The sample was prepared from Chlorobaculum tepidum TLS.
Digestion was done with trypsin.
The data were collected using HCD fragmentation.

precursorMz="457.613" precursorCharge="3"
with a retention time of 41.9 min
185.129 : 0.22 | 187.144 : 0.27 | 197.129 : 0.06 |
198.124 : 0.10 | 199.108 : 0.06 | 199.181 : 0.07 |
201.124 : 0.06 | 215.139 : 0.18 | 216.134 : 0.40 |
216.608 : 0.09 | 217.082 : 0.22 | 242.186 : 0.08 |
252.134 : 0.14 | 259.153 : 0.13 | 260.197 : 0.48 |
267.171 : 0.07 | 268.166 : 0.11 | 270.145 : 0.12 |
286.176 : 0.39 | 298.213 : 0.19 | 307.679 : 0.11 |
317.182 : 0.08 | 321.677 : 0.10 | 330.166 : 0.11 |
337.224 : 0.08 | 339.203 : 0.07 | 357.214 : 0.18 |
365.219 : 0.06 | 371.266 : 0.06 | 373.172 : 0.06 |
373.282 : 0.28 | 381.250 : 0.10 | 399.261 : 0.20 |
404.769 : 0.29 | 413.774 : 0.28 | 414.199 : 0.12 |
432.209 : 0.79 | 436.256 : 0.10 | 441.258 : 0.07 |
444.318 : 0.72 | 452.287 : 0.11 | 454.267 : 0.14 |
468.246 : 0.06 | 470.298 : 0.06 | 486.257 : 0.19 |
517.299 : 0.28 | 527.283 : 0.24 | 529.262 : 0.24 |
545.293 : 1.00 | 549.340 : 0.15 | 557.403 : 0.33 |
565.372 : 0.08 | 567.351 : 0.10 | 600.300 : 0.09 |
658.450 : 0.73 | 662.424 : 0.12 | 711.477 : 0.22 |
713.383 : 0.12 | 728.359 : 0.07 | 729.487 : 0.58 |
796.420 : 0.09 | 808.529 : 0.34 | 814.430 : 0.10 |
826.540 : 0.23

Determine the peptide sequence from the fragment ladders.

Given a precursor m/z of 457.613 and a charge of 3+, the neutral mass equals 1369.817 Da.

We read the y series from the C-terminus, starting from water plus a proton (19.018):
y2 260.197: +241.179 = a gap, perhaps K + L/I
y3 373.282: +113.085 = L/I
y4 444.318: +71.036 = A
y5 557.403: +113.085 = L/I
y6 658.450: +101.047 = T
y7 729.487: +71.037 = A
y8 826.540: +97.053 = P
From the end of the y ladder to the whole peptide (MH+): 544.28 = a gap that this step does not resolve

b series, read from the N-terminus, starting from a proton (1.007):
b2 216.134: +215.127 = a gap, perhaps K + S
b3 317.182: +101.048 = T
b4 432.209: +115.027 = D
b5 545.293: +113.084 = L/I
b7 713.383: +168.090 = a gap, perhaps A + P
b8 814.430: +101.047 = T

What the steps support is <215.127>TDLPATLAL<241.179>; they leave the rest open. Leu and Ile weigh the same, so both are written L.

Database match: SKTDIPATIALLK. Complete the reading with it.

Gap 215.127 -> SK (215.127)
Gap 241.179 -> LK (241.179)
The peptide's calculated mass is 1369.818 Da.

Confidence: near certain
Assigned peaks: 260.197 is y2, 373.282 is y3, 187.144 is y3²⁺, 444.318 is y4, 557.403 is y5, 658.450 is y6, 729.487 is y7, 826.540 is y8, 413.774 is y8²⁺, 216.134 is b2, 317.182 is b3, 432.209 is b4, 216.608 is b4²⁺, 545.293 is b5, 321.677 is b6²⁺, 713.383 is b7, 814.430 is b8, 242.186 is y2-H2O, 711.477 is y7-H2O, 808.529 is y8-H2O, 404.769 is y8-H2O²⁺, 198.124 is b2-H2O, 199.108 is b2-NH3, 414.199 is b4-H2O, 527.283 is b5-H2O, 796.420 is b8-H2O, 517.299 is a5, 185.129 is int. IA, 197.129 is int. TI-H2O, 215.139 is int. TI, 217.082 is int. TD, 252.134 is int. PAT-H2O, 268.166 is int. ATI-H2O, 270.145 is int. PAT, 286.176 is int. ATI, 298.213 is int. IAL, 330.166 is int. TDI, 357.214 is int. ATIA, 399.261 is int. TIAL, 454.267 is int. PATIA, 567.351 is int. PATIAL